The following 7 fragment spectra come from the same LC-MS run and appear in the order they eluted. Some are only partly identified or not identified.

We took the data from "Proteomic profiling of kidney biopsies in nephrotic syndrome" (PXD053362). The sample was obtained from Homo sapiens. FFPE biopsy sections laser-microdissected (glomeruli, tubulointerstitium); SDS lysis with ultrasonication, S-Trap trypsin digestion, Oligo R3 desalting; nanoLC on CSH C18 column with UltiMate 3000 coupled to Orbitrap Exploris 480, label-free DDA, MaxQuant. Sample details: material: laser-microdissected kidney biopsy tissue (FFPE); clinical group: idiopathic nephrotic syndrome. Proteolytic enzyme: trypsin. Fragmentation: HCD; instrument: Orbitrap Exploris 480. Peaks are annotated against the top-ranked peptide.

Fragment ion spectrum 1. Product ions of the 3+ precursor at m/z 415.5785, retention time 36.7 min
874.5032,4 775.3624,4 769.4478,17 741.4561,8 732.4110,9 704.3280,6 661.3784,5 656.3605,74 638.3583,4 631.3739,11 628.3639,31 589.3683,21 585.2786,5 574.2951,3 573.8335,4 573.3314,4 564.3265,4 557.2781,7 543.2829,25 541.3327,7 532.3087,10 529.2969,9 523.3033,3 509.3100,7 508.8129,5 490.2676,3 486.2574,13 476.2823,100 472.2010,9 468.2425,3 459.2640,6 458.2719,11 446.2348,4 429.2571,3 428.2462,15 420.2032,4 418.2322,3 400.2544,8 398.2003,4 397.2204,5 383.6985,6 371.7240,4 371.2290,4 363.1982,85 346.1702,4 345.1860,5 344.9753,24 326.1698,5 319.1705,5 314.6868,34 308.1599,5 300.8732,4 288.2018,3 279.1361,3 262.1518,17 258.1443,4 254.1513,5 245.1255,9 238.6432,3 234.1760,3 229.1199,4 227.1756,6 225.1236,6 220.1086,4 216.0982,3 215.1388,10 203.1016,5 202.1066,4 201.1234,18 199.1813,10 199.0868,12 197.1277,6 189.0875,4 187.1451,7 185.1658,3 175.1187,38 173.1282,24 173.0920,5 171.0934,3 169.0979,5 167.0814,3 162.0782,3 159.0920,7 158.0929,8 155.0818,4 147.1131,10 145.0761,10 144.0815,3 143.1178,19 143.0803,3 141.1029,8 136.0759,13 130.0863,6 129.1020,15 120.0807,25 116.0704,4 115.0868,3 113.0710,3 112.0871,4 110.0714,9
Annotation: {"175.1187": "y1 +R", "262.1518": "y2 +S", "363.1982": "y3 +T", "476.2823": "y4 +L", "238.6432": "y4++", "589.3683": "y5 +I", "874.5032": "y8 +DGL", "508.8129": "y9++ +K(me)", "573.3314": "y10++ +E", "229.1199": "b2 +VE", "371.2290": "b3 +K(me)", "486.2574": "b4 +D", "543.2829": "b5 +G", "656.3605": "b6 +L", "769.4478": "b7 +I", "158.0929": "y1-NH3", "245.1255": "y2-NH3", "345.1860": "y3-H2O", "346.1702": "y3-NH3", "458.2719": "y4-H2O", "459.2640": "y4-NH3", "741.4561": "y7-H2O", "371.7240": "y7-NH3++", "564.3265": "y10-H2O++", "468.2425": "b4-H2O", "638.3583": "b6-H2O", "201.1234": "a2", "628.3639": "a6", "187.1451": "LT-CO internal", "189.0875": "TS internal", "197.1277": "LT-H2O internal", "199.1813": "LI-CO internal", "215.1388": "LT internal", "227.1756": "LI internal", "258.1443": "K(me)D internal", "112.0871": "R-NH3 immonium", "573.8335": "y10++ iso1"}
Candidates, best first:
#1 VEK(me)DGLILTSR, probability 85%
Molecular formula: C54H97N15O18 | Share of listed intensity explained: 56% | Source protein: Parkinson disease protein 7 (PARK7, Q99497)

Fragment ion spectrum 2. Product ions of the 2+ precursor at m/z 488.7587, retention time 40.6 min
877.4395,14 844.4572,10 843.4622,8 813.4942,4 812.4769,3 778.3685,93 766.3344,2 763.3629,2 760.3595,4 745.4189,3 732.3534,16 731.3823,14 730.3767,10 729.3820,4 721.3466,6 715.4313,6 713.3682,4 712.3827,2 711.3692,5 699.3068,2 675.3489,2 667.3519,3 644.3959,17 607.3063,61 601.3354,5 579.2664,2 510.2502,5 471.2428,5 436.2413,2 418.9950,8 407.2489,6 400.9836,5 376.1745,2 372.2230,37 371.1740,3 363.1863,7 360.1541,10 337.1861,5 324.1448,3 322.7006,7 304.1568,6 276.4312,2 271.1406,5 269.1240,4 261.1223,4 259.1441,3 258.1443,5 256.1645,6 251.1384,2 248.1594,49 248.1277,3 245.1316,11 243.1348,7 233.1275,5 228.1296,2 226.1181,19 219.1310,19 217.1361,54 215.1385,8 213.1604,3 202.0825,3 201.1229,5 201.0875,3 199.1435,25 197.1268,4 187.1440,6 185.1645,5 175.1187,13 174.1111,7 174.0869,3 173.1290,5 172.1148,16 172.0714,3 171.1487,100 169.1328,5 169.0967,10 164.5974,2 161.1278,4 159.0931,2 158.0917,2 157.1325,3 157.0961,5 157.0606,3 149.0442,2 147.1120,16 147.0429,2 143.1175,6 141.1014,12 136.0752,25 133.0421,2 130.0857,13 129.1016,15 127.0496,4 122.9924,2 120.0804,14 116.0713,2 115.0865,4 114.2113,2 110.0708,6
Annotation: no assignments
Candidates, best first: none found

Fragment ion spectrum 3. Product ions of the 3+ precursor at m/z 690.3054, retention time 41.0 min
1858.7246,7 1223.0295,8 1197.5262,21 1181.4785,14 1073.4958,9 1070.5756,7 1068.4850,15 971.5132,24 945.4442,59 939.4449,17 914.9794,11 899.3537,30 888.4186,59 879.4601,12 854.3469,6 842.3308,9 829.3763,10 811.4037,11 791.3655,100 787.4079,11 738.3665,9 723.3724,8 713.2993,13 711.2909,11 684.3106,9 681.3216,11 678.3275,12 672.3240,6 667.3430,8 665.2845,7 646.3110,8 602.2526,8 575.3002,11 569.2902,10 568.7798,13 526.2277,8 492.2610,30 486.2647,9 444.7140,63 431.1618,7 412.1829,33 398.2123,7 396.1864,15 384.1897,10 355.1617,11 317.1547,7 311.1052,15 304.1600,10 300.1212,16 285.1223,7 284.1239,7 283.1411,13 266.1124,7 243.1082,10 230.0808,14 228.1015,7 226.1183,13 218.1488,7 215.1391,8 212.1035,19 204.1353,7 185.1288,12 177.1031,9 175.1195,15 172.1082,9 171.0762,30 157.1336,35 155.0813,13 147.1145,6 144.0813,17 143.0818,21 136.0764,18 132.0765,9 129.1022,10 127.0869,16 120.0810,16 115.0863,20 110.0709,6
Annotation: {"175.1195": "y1 +R", "492.2610": "y4 +P(ox)GF", "678.3275": "y6 +GE", "791.3655": "y7 +P(ox)", "396.1864": "y7++", "888.4186": "y8 +P", "444.7140": "y8++", "945.4442": "y9 +G", "1073.4958": "y10 +Q", "829.3763": "y16++", "171.0762": "b2 +GP(ox)", "284.1239": "b3 +P(ox)", "412.1829": "b5 +GA", "711.2909": "b8 +P(ox)GE", "842.3308": "b9 +M", "899.3537": "b10 +G", "1181.4785": "b13 +PQG", "266.1124": "b3-H2O", "143.0818": "a2", "384.1897": "a5", "684.3106": "precursor-H2O+++", "127.0869": "GP-CO internal", "155.0813": "GP internal", "226.1183": "PQ internal", "283.1411": "GPQ internal", "300.1212": "P(ox)GE internal", "355.1617": "P(ox)P(ox)GA internal", "431.1618": "P(ox)GEM internal", "120.0810": "F immonium"}
Candidates, best first:
#1 GP(ox)P(ox)GAP(ox)GEMGPQGPP(ox)GEP(ox)GFR, probability 70%

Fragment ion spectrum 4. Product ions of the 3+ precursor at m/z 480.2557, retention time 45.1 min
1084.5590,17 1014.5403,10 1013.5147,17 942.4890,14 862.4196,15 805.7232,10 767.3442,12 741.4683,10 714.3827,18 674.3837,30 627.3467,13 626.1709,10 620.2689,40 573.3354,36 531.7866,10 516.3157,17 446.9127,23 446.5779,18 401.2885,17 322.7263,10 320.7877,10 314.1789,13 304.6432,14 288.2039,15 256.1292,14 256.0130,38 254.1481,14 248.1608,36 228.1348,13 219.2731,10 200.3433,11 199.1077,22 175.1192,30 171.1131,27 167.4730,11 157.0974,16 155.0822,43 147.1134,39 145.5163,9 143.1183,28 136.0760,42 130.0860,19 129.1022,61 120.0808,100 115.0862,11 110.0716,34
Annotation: {"147.1134": "y1 +K", "248.1608": "y2 +T", "627.3467": "y5 +HIE", "314.1789": "y5++", "714.3827": "y6 +S", "942.4890": "y8 +DL", "1013.5147": "y9 +A", "1084.5590": "y10 +A", "199.1077": "b2 +TP", "256.1292": "b3 +G", "531.7866": "b11++", "129.1022": "y1-H2O", "130.0860": "y1-NH3", "171.1131": "a2", "228.1348": "a3", "254.1481": "PGV internal", "110.0716": "H immonium"}
Candidates, best first:
#1 TPGVAADLSHIETK, probability 99%
Molecular formula: C62H103N17O22 | Share of listed intensity explained: 37% | Source protein: Malate dehydrogenase, mitochondrial (MDH2, P40926)

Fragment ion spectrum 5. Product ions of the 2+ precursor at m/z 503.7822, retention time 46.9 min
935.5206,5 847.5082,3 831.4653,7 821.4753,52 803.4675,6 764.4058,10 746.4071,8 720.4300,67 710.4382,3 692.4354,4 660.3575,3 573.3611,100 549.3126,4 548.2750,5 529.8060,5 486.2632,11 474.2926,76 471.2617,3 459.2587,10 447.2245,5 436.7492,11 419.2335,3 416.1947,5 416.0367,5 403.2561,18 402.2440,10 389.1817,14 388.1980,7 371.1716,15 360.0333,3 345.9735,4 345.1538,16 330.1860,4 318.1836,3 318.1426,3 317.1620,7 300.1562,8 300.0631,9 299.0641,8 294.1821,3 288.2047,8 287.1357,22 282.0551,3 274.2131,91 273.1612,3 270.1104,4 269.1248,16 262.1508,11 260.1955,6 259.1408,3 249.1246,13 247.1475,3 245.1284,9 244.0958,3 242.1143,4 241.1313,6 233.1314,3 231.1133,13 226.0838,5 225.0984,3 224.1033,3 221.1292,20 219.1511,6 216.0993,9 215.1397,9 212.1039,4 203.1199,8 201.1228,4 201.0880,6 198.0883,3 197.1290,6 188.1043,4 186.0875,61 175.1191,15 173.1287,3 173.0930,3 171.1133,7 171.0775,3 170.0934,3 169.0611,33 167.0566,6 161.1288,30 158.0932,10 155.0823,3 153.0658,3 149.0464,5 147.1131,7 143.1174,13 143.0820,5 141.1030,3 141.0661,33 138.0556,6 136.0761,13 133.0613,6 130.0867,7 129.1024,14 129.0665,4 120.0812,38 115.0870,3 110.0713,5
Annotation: {"147.1131": "y1 +K", "260.1955": "y2 +L", "403.2561": "y3 +E(me)", "474.2926": "y4 +A", "573.3611": "y5 +V", "720.4300": "y6 +F", "821.4753": "y7 +T", "935.5206": "y8 +N", "186.0875": "b2 +AN", "287.1357": "b3 +T", "129.1024": "y1-H2O", "130.0867": "y1-NH3", "803.4675": "y7-H2O", "459.2587": "y8-H2O++", "169.0611": "b2-NH3", "269.1248": "b3-H2O", "270.1104": "b3-NH3", "416.1947": "b4-H2O", "158.0932": "a2", "259.1408": "a3", "143.1174": "VA-CO internal", "171.1133": "VA internal", "188.1043": "NT-CO internal", "198.0883": "NT-H2O internal", "216.0993": "NT internal", "221.1292": "TF-CO internal", "231.1133": "TF-H2O internal", "249.1246": "TF internal", "318.1836": "FVA internal", "120.0812": "F immonium"}
Candidates, best first:
#1 ANTFVAE(me)LK, probability 70%
#2 ANTFVAELK(me), probability 10%
The peaks do not settle the modification site.
Source protein: Malate dehydrogenase, mitochondrial (MDH2, P40926)

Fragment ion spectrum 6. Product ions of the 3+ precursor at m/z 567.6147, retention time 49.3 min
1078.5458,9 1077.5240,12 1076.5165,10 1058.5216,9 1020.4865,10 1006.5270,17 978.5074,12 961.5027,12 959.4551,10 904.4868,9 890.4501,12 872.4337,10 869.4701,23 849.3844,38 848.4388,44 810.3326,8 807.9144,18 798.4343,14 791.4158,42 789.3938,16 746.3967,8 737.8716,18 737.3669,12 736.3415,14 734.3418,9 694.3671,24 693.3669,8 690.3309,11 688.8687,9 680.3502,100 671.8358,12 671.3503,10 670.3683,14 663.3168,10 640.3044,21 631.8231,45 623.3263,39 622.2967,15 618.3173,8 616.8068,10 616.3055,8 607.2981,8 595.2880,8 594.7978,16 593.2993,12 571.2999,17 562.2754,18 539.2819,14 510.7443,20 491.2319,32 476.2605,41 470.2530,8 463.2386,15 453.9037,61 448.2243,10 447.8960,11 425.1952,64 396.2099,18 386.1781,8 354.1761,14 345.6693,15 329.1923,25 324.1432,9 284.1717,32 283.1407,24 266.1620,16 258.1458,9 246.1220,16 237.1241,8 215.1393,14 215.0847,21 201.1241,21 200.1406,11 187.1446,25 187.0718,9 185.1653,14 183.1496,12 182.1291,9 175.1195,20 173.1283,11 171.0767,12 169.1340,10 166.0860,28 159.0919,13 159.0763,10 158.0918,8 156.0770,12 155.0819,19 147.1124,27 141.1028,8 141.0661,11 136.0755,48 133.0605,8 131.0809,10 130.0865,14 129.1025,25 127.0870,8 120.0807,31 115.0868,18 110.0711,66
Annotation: no assignments
Candidates, best first: none found

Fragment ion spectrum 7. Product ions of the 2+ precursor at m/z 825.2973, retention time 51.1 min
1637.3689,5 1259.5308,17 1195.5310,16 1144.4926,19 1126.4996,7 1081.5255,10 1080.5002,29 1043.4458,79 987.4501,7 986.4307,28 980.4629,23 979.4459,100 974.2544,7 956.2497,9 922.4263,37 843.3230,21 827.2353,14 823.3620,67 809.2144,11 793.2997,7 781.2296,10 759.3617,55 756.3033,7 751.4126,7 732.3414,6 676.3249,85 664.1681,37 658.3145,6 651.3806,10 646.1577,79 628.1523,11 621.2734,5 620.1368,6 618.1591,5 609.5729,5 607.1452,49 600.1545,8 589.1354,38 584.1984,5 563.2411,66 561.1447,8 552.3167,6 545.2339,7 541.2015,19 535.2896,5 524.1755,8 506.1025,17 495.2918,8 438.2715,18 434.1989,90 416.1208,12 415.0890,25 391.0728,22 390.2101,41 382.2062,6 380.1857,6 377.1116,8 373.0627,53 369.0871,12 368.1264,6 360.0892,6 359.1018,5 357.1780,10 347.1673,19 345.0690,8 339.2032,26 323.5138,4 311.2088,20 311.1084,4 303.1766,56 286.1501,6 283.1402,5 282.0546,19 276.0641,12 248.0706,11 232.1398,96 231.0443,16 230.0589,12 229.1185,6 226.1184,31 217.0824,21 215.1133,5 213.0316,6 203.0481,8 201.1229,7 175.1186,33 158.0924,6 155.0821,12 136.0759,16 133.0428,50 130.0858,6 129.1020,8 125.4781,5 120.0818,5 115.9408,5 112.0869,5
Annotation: {"175.1186": "y1 +R", "232.1398": "y2 +G", "347.1673": "y3 +D", "434.1989": "y4 +S", "563.2411": "y5 +E", "676.3249": "y6 +L", "823.3620": "y7 +M(ox)", "986.4307": "y8 +Y", "1043.4458": "y9 +G", "1144.4926": "y10 +T", "1259.5308": "y11 +D", "231.0443": "b2 +C(pyrocam)S", "391.0728": "b3 +C(cam)", "506.1025": "b4 +D", "607.1452": "b5 +T", "664.1681": "b6 +G", "827.2353": "b7 +Y", "158.0924": "y1-NH3", "215.1133": "y2-NH3", "545.2339": "y5-H2O", "658.3145": "y6-H2O", "759.3617": "y7-CH4SO", "922.4263": "y8-CH4SO", "979.4459": "y9-CH4SO", "1080.5002": "y10-CH4SO", "213.0316": "b2-H2O", "373.0627": "b3-H2O", "589.1354": "b5-H2O", "646.1577": "b6-H2O", "809.2144": "b7-H2O", "956.2497": "b8-H2O", "203.0481": "a2", "793.2997": "precursor-CH4SO++", "217.0824": "DT internal", "230.0589": "SC(cam)-H2O internal", "248.0706": "SC(cam) internal", "276.0641": "C(cam)D internal", "311.1084": "YM(ox) internal", "359.1018": "C(cam)DT-H2O internal", "368.1264": "GYM(ox) internal", "377.1116": "C(cam)DT internal", "112.0869": "R-NH3 immonium", "133.0428": "C(cam) immonium", "136.0759": "Y immonium"}
Candidates, best first:
#1 C(pyrocam)SC(cam)DTGYM(ox)LESDGR, probability 75%